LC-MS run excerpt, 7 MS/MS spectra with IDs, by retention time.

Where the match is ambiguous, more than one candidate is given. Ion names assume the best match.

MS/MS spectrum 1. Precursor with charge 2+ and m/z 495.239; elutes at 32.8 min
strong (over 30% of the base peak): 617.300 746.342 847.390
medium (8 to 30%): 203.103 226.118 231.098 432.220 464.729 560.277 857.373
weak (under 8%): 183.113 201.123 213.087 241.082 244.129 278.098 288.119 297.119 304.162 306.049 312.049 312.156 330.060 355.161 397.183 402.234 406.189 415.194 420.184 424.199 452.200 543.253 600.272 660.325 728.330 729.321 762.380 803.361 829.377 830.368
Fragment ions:
847.390 y7
617.300 y5
746.342 y6
432.220 y3
231.098 TE internal
226.118 b2-H2O
560.277 y4
203.103 TE-CO internal
304.162 y2
728.330 y6-H2O
244.129 b2
415.194 y3-NH3
424.199 y7++
600.272 y5-NH3
355.161 b3-H2O
829.377 y7-H2O
213.087 TE-H2O internal
830.368 y7-NH3
729.321 y6-NH3
543.253 y4-NH3
288.119 TEG internal
Putative peptide: (carb)-VTEGQQER
Chance of being right: 99%
Formula: C38H64N14O17
Organism: Homo sapiens
Residues whose order the peaks leave open: E7-R8

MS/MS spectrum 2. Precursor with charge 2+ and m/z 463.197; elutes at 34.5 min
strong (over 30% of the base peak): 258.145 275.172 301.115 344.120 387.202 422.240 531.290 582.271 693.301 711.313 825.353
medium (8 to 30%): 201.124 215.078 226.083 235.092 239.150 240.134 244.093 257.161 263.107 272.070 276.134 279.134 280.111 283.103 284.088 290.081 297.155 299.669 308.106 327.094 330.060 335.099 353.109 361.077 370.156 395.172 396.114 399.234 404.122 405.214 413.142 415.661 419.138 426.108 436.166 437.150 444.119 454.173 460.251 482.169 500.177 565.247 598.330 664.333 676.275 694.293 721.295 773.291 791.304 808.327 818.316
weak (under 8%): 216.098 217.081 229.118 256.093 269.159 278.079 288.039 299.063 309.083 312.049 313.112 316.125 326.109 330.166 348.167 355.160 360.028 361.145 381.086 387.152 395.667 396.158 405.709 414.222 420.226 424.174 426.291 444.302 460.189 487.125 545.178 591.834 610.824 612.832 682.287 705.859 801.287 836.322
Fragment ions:
582.271 y4
258.145 y2-NH3
711.313 y5
422.240 y3
344.120 b3
693.301 y5-H2O
825.353 y6
275.172 y2
215.078 b2
565.247 y4-NH3
276.134 FQ internal
257.161 y2-H2O
327.094 b3-NH3
808.327 y6-NH3
436.166 C(cam)FQ internal
244.093 NE internal
694.293 y5-NH3
226.083 NE-H2O internal
437.150 EC(cam)F internal
280.111 C(cam)F-CO internal
272.070 EC(cam)-H2O internal
308.106 C(cam)F internal
290.081 EC(cam) internal
404.122 NEC(cam) internal
405.214 y3-NH3
419.138 EC(cam)F-H2O internal
487.125 b4-NH3
216.098 NE-CO internal
326.109 b3-H2O
316.125 a3
Putative peptide: (carb)-GNEC(cam)FQK
Chance of being right: 99%
Formula: C37H56N12O14S
Organism: Homo sapiens
Residues whose order the peaks leave open: Q6-K7

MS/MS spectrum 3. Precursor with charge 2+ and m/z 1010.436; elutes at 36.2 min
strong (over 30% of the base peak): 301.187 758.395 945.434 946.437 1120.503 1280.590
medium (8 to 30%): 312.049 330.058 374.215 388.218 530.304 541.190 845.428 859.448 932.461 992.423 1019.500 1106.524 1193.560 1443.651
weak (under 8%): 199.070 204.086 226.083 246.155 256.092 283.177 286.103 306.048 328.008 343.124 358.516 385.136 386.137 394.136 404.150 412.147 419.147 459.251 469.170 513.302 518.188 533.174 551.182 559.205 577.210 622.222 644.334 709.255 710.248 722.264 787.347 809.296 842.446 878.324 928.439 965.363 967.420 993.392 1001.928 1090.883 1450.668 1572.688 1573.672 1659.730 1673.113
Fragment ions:
1280.590 y13
758.395 y7
1106.524 y11
1193.560 y12
1443.651 y14
1019.500 y10
374.215 y3
932.461 y9
845.428 y8
530.304 y5
1572.688 y15
343.124 b4-H2O
1659.730 y16
722.264 b7-H2O
809.296 b8-H2O
559.205 b6-H2O
246.155 y2
1001.928 prec-NH3++
577.210 b6
256.092 b3-H2O
Putative peptide: EGSSSEYSSSSSSPMGVQAR
Chance of being right: 99%
Formula: C79H126N24O36S
Organism: Homo sapiens
Residues whose order the peaks leave open: E1-S4, P14-M15, G16-V17, A19-R20

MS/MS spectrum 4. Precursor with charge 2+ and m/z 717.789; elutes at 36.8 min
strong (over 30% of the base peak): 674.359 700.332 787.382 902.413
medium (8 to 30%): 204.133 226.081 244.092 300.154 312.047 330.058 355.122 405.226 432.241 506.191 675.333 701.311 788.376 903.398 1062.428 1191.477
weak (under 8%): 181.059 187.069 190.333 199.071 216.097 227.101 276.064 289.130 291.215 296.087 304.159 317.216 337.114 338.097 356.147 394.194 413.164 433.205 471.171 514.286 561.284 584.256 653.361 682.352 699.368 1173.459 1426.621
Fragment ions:
787.382 y7
902.413 y8
355.122 b3-H2O
226.081 b2-H2O
1062.428 y9
204.133 y2
432.241 y4
1191.477 y10
244.092 b2
394.194 y7++
317.216 y3
227.101 PE internal
471.171 DPEE internal
216.097 a2
584.256 PEEDL internal
1173.459 y10-H2O
561.284 y5
276.064 C(cam)D internal
Putative peptide: ENEC(cam)DPEEDLGK
Chance of being right: 99%
Formula: C56H87N15O27S
Organism: Homo sapiens
Residues whose order the peaks leave open: E1-N2, P6-E7, G11-K12

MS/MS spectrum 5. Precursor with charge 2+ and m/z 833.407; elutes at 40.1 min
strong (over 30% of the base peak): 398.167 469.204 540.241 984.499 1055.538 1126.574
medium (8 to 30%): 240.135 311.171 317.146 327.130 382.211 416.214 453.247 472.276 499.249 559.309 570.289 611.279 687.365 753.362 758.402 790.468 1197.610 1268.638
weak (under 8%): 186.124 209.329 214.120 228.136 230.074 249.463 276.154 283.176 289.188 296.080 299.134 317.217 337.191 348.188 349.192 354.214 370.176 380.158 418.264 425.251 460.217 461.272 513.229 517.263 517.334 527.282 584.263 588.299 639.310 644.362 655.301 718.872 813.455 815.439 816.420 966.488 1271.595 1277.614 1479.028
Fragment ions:
984.499 y10
469.204 b5
1055.538 y11
1126.574 y12
398.167 b4
540.241 b6
240.135 PAA internal
1197.610 y13
472.276 y4
311.171 PAAA internal
453.247 PAAAAA internal
611.279 b7
382.211 PAAAA internal
327.130 b3
559.309 y5
687.365 y7
1268.638 y14
758.402 y8
299.134 a3
380.158 b4-H2O
718.872 y16++
513.229 PEAGAS internal
966.488 y10-H2O
276.154 y2
230.074 b2
214.120 AAA internal
Putative peptide: (carb)-GEPAAAAAPEAGASPVEK
Chance of being right: 99%
Formula: C70H112N20O27
Organism: Homo sapiens
Residues whose order the peaks leave open: G1-E2, P9-E10, G12-A13, P15-V16, E17-K18

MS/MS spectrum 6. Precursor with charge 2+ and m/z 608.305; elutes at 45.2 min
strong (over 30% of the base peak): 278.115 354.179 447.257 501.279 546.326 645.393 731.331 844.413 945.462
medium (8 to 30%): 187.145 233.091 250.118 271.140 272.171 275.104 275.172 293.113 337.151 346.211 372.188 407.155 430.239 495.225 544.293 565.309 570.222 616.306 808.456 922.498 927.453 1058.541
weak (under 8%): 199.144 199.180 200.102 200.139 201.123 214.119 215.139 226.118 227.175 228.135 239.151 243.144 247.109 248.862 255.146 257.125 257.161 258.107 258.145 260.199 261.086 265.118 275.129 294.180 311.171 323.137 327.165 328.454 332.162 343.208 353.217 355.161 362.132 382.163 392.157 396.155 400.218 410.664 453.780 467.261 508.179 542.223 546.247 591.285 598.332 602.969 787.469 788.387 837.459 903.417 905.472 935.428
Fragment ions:
945.462 y9
731.331 y7
844.413 y8
501.279 y5
354.179 b3-H2O
616.306 y6
271.140 b2
430.239 y4
927.453 y9-H2O
272.171 y2
372.188 b3
187.145 IT-CO internal
1058.541 y10
343.208 y3
243.144 a2
255.146 y2-NH3
467.261 b4-H2O
355.161 b3-NH3
327.165 ASAP internal
215.139 IT internal
Putative peptide: (carb)-NITLDDASAPR
Chance of being right: 99%
Formula: C49H82N16O20
Organism: Homo sapiens
Residues whose order the peaks leave open: P10-R11

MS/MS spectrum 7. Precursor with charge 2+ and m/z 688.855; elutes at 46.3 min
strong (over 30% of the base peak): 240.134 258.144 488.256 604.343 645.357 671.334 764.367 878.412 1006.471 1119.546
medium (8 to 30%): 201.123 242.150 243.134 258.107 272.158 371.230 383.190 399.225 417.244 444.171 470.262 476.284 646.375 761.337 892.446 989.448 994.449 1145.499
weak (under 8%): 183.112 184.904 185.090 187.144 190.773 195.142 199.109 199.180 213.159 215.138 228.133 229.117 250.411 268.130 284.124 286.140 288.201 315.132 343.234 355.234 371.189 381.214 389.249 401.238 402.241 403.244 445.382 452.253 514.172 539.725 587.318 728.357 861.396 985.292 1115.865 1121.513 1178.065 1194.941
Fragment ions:
1006.471 y9
240.134 b2-H2O
878.412 y8
1119.546 y10
604.343 y6
258.144 b2
764.367 y7
989.448 y9-NH3
371.230 b3
242.150 IQ internal
476.284 y4
861.396 y8-NH3
215.138 TI internal
343.234 a3
389.249 y3
288.201 y2
587.318 y6-NH3
355.234 LIQ internal
187.144 TI-CO internal
Putative peptide: (carb)-TLIQNC(cam)GASTIR
Chance of being right: 99%
Formula: C55H97N19O20S
Organism: Homo sapiens
Residues whose order the peaks leave open: T1-L2, G7-A8, I11-R12

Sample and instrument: Source species: Homo sapiens. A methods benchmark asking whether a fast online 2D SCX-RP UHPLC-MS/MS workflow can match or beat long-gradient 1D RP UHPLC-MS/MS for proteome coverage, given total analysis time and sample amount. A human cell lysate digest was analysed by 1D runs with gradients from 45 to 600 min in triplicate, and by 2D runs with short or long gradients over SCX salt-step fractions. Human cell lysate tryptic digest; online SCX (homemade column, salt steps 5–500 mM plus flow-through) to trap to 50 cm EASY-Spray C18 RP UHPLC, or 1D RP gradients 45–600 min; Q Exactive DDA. Sample conditions: run type: fraction series; material: cell lysate tryptic digest; method: 2D SCX-RP UHPLC-MS/MS, short gradients; fraction: SCX flow-through. Proteins were cut into peptides with trypsin. Frag. method: HCD.